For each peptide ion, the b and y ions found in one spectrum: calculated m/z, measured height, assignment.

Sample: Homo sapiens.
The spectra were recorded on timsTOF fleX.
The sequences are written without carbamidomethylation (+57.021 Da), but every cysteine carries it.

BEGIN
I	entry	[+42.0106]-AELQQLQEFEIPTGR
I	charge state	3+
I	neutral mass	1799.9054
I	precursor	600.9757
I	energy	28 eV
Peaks
243.098(318) [b_2]
333.188(584) [y_3]
356.182(999) [b_3]
430.241(882) [y_4]
484.240(188) [b_4]
543.325(396) [y_5]
595.314(383) [y_10++]
612.299(454) [b_5]
659.344(519) [y_11++]
672.367(480) [y_6]
723.373(448) [y_12++]
725.383(357) [b_6]
779.915(435) [y_13++]
819.436(714) [y_7]
853.441(227) [b_7]
948.479(519) [y_8]
982.484(688) [b_8]
1076.537(564) [y_9]
1189.621(357) [y_10]
END

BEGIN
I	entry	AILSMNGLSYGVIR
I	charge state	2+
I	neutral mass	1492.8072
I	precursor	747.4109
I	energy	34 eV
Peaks
288.203(335) [y_2]
298.213(582) [b_3]
385.245(999) [b_4]
444.293(360) [y_4]
516.285(266) [b_5]
607.356(677) [y_5]
630.328(177) [b_6]
687.349(569) [b_7]
694.388(822) [y_6]
800.433(70) [b_8]
807.472(379) [y_7]
864.494(715) [y_8]
978.537(828) [y_9]
1109.577(480) [y_10]
1196.609(626) [y_11]
1206.619(228) [b_12]
1309.693(101) [y_12]
END

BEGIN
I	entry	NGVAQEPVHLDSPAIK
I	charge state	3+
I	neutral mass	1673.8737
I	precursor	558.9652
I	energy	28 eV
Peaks
271.140(302) [b_3]
342.177(199) [b_4]
428.287(279) [y_4]
515.319(262) [y_5]
538.809(395) [y_10++]
599.278(329) [b_6]
603.330(355) [y_11++]
630.346(159) [y_6]
667.359(269) [y_12++]
672.831(37) [b_13++]
702.878(999) [y_13++]
708.349(219) [b_14++]
743.430(216) [y_7]
752.412(458) [y_14++]
780.923(339) [y_15++]
880.489(199) [y_8]
979.557(156) [y_9]
1076.610(193) [y_10]
1415.691(149) [b_14]
END

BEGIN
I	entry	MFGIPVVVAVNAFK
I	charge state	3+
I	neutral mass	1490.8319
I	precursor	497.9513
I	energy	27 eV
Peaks
279.116(716) [b_2]
294.181(811) [y_2]
336.138(659) [b_3]
449.222(434) [b_4]
479.261(254) [y_4]
578.330(330) [y_5]
645.343(613) [b_6]
649.367(999) [y_6]
744.411(565) [b_7]
748.435(584) [y_7]
843.480(500) [b_8]
847.504(113) [y_8]
1043.625(386) [y_10]
END

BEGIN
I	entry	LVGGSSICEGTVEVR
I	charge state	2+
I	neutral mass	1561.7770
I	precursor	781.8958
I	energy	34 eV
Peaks
213.160(164) [b_2]
270.181(188) [b_3]
274.187(386) [y_2]
403.230(854) [y_3]
414.235(156) [b_5]
501.267(344) [b_6]
502.298(206) [y_4]
603.346(373) [y_5]
614.351(412) [b_7]
660.367(552) [y_6]
774.381(296) [b_8]
789.410(428) [y_7]
903.424(111) [b_9]
949.441(999) [y_8]
960.445(354) [b_10]
1061.493(169) [b_11]
1062.525(383) [y_9]
1149.557(235) [y_10]
1160.562(190) [b_12]
1236.589(90) [y_11]
1289.604(188) [b_13]
1293.610(79) [y_12]
1350.632(700) [y_13]
1388.673(74) [b_14]
END

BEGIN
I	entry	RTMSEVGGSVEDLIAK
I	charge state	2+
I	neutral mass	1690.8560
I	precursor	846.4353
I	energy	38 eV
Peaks
331.234(640) [y_3]
444.318(960) [y_4]
476.229(562) [b_4]
559.345(999) [y_5]
704.340(699) [b_6]
1004.483(659) [b_10]
1248.552(524) [b_12]
1361.637(359) [b_13]
END

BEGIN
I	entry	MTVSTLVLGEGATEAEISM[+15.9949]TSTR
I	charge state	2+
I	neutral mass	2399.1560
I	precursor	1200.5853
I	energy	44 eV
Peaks
276.167(659) [y_2]
464.246(241) [y_4]
520.244(988) [b_5]
611.282(505) [y_5]
633.328(702) [b_6]
698.314(999) [y_6]
732.396(944) [b_7]
811.398(648) [y_7]
845.480(549) [b_8]
940.440(659) [y_8]
1011.478(560) [y_9]
1031.544(626) [b_10]
1140.520(384) [y_10]
1159.603(110) [b_12]
1241.568(724) [y_11]
1260.650(922) [b_13]
1312.605(241) [y_12]
1369.626(637) [y_13]
1389.693(406) [b_14]
1498.669(318) [y_14]
1555.690(296) [y_15]
END

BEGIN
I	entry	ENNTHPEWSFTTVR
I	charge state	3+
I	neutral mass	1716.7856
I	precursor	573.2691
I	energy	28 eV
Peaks
375.235(622) [y_3]
476.283(357) [y_4]
623.351(724) [y_5]
630.312(724) [y_10++]
680.836(662) [y_11++]
710.383(999) [y_6]
737.857(866) [y_12++]
794.879(816) [y_13++]
822.338(500) [b_7]
896.462(734) [y_7]
1122.558(336) [y_9]
END

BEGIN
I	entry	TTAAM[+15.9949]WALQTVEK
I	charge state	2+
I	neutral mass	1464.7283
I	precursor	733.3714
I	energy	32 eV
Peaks
276.155(417) [y_2]
345.177(753) [b_4]
476.271(404) [y_4]
604.330(643) [y_5]
678.292(157) [b_6]
717.414(568) [y_6]
749.329(431) [b_7]
788.451(999) [y_7]
862.413(75) [b_8]
974.531(431) [y_8]
990.471(404) [b_9]
1121.566(417) [y_9]
1190.587(164) [b_11]
1192.603(68) [y_10]
END

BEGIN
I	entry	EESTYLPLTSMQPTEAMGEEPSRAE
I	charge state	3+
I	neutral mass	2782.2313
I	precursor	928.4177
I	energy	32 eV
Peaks
559.283(999) [y_5]
688.326(430) [y_6]
702.309(943) [y_13++]
723.320(504) [b_6]
874.390(299) [y_8]
933.456(691) [b_8]
1030.967(691) [y_19++]
END